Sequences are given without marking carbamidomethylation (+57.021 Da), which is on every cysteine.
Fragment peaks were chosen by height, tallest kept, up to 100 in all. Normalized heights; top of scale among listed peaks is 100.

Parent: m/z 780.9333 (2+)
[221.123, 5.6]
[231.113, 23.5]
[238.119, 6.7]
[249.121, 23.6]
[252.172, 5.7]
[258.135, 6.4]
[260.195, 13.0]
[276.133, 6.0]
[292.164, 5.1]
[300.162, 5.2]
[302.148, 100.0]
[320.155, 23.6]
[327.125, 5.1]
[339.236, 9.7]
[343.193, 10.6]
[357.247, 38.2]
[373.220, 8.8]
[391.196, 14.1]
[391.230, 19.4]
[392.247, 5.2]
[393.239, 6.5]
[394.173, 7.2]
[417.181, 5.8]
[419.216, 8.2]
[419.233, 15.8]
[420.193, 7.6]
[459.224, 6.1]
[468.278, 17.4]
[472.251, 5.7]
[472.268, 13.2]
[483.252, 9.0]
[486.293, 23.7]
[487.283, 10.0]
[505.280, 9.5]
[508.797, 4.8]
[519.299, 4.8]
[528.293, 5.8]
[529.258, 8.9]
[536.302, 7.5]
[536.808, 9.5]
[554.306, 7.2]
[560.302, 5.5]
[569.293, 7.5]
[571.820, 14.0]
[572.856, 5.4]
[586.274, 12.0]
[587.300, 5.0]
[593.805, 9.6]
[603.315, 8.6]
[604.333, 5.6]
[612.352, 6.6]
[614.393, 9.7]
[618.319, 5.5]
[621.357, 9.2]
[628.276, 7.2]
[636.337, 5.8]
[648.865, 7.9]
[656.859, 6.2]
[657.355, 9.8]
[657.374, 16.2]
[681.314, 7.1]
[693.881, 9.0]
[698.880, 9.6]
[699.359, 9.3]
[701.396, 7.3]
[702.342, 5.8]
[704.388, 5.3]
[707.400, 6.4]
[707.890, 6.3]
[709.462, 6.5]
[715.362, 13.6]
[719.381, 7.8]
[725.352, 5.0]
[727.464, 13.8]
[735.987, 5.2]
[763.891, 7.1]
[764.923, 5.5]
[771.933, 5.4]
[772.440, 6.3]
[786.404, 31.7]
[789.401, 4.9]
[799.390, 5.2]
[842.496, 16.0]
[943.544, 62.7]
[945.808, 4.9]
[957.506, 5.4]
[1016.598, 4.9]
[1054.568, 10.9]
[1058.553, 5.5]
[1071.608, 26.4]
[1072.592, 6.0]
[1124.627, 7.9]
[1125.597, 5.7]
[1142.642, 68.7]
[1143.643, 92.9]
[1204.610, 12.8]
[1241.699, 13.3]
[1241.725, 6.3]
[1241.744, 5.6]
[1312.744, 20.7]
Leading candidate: FTAVAQTDLKEPLK
Confidence in the match: 99%
Mods: none | Molecular formula: C71H117N17O22 | Monoisotopic mass: 1559.8559 Da | Intensity explained: 66% | Protein: Glia-derived nexin (Serpine2, Q07235) | Species: Mus musculus | Precursor neutral mass: 1559.852 Da
Ion assignments:
mz,ion
302.148,b3-H2O
1143.643,y10 isotope
1142.642,y10
943.544,y8
357.247,y3
1071.608,y9
486.293,y4
249.121,b2
320.155,b3
231.113,b2-H2O
1312.744,y12
391.230,a4
468.278,y4-H2O
842.496,y7
419.233,b4
571.820,y10 2+
727.464,y6
1241.699,y11
472.268,y8 2+
260.195,y2
1204.610,b11
1054.568,y9-NH3
339.236,y3-H2O
614.393,y5
593.805,b11-H2O 2+
698.880,b13-H2O 2+
536.808,y9 2+ isotope
699.359,b13-NH3 2+
621.357,y11 2+
1124.627,y10-H2O
719.381,b7
536.302,y9 2+
612.352,y11-H2O 2+
709.462,y6-H2O
707.400,y13 2+
707.890,b13 2+
772.440,precursor-H2O 2+ isotope
702.342,b7-NH3
472.251,b5-H2O
1125.597,y10-NH3
618.319,b6
1058.553,b10-NH3
771.933,precursor-H2O 2+
292.164,a3

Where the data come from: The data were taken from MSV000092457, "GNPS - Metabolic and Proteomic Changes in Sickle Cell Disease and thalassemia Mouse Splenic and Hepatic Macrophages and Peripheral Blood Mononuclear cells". Biological source: Mus musculus. Recorded for this sample: material: spleen macrophages; health: beta-thalassemia; genotype: Hbbth3/+ (heterozygous beta1/beta2 globin deletion). The digestion used trypsin. Which instrument? timsTOF Pro 2.